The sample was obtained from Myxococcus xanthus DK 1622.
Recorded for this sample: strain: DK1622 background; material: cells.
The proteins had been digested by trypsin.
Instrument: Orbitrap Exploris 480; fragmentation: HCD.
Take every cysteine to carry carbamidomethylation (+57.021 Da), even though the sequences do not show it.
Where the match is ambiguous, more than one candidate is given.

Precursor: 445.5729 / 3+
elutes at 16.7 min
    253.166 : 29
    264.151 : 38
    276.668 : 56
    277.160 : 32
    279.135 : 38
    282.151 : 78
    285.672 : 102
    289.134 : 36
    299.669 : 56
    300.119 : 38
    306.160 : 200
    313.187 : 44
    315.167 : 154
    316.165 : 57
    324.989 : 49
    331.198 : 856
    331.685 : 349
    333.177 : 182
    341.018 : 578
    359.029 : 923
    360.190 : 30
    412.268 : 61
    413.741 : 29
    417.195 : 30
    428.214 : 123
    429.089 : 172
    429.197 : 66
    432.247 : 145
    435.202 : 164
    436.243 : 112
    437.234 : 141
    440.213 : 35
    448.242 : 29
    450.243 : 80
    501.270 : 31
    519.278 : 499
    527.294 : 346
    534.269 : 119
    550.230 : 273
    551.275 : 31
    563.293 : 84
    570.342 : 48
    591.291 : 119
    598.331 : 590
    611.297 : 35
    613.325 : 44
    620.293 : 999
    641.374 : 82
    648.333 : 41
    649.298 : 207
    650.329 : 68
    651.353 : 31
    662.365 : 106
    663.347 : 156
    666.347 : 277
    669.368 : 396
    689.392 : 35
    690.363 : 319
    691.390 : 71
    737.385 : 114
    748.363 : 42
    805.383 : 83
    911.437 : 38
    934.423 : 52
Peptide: LRAAN(+0.98)AAFSVEGK
Probability correct: 99%
Runners-up: none in contention
Modified residues: deamidation on N5 | Molecular formula: C58H95N17O19 | Theoretical neutral mass: 1333.6990 Da | Error: -1.6 ppm | Cleavages seen: 7 of 12 | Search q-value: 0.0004 | Protein match: Biotin/lipoic acid binding domain protein (MXAN_1110, Q1DDA3) | Position in protein: 88-100
Assignments: 253.17 b2-NH3, 264.15 b5²⁺, 299.67 b6²⁺, 315.17 y3-H2O, 333.18 y3, 360.19 y7-H2O²⁺, 412.27 b4, 432.25 y4, 501.27 y5-H2O, 519.28 y5, 527.29 b5, 598.33 b6, 641.37 a7, 648.33 y6-H2O, 651.35 b7-H2O, 666.35 y6, 669.37 b7, 737.39 y7